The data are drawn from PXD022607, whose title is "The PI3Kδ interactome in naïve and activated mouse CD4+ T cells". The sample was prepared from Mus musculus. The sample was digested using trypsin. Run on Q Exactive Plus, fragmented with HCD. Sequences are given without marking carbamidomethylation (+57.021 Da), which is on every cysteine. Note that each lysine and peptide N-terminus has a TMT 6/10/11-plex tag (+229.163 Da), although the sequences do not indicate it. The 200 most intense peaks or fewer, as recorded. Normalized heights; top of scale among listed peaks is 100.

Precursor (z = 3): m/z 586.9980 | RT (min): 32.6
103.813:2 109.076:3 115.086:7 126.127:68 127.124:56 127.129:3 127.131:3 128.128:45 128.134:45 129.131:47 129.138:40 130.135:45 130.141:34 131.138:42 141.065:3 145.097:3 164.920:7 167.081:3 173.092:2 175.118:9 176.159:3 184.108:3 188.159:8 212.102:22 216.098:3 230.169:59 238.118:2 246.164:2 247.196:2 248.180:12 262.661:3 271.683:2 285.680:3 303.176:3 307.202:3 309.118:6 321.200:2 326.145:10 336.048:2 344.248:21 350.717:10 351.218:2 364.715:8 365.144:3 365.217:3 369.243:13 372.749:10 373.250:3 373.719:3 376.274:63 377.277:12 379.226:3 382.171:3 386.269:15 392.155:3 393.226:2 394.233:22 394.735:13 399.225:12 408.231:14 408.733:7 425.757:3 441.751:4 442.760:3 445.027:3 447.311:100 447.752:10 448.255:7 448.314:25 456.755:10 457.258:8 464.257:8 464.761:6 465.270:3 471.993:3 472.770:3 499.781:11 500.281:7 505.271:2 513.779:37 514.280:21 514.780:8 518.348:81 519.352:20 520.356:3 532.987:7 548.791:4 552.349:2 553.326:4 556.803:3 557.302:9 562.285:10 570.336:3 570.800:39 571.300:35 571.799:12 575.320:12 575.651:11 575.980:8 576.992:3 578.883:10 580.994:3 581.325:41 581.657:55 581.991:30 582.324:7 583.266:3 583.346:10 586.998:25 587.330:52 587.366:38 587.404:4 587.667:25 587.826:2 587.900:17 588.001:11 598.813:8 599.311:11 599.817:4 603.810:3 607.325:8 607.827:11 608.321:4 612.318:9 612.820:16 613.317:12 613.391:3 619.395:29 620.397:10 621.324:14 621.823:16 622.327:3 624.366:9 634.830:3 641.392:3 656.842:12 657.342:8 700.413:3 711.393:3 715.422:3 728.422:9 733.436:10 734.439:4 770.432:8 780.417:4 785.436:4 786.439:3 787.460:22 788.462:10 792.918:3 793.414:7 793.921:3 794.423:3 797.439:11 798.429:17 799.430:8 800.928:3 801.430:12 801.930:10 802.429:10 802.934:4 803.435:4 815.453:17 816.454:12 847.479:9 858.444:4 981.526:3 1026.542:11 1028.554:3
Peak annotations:
mz,ion
376.274,y1
447.311,y2
518.348,y3
619.395,y4
733.436,y5
847.479,y6
472.770,y7++
386.269,b1
285.680,b3++
641.392,b4
321.200,b4++
728.422,b5
364.715,b5++
815.453,b6
408.231,b6++
456.755,b7++
1026.542,b8
513.779,b8++
570.800,b9++
621.324,b10++
656.842,b11++
715.422,y5-H2O
464.257,y7-NH3++
552.349,b3-H2O
553.326,b3-NH3
624.366,b4-NH3
711.393,b5-NH3
797.439,b6-H2O
798.429,b6-NH3
399.225,b6-H2O++
447.752,b7-H2O++
562.285,b9-NH3++
612.318,b10-H2O++
613.391,a4
787.460,a6
580.994,precursor-H2O+++
581.325,precursor-NH3+++
586.998,precursor+++
145.097,internal TA-CO
173.092,internal TA
184.108,internal PN-CO
212.102,internal PN
216.098,internal NT
326.145,internal PNN
230.169,intact tag
126.127,reporter
127.124,reporter
127.129,reporter
127.131,reporter
128.128,reporter
128.134,reporter
129.131,reporter
129.138,reporter
130.135,reporter
130.141,reporter
131.138,reporter
365.217,b5++ 13C
377.277,y1 13C
408.733,b6++ 13C
448.255,b7-H2O++ 13C
448.314,y2 13C
457.258,b7++ 13C
464.761,y7-NH3++ 13C
514.280,b8++ 13C
514.780,b8++ 13C2
519.352,y3 13C
520.356,y3 13C2
571.300,b9++ 13C
571.799,b9++ 13C2
581.657,precursor-NH3+++ 13C
581.991,precursor-NH3+++ 13C2
582.324,precursor-NH3+++ 13C3
587.330,precursor+++ 13C
587.667,precursor+++ 13C2
588.001,precursor+++ 13C3
620.397,y4 13C
621.823,b10++ 13C
622.327,b10++ 13C2
657.342,b11++ 13C
734.439,y5 13C
788.462,a6 13C
799.430,b6-NH3 13C
816.454,b6 13C
Best candidate: RPSASSPNNTAAK (0.99)
Explained intensity: 75%
Bonds covered: 11 of 12
Order not fixed by the main ion series: P2-S3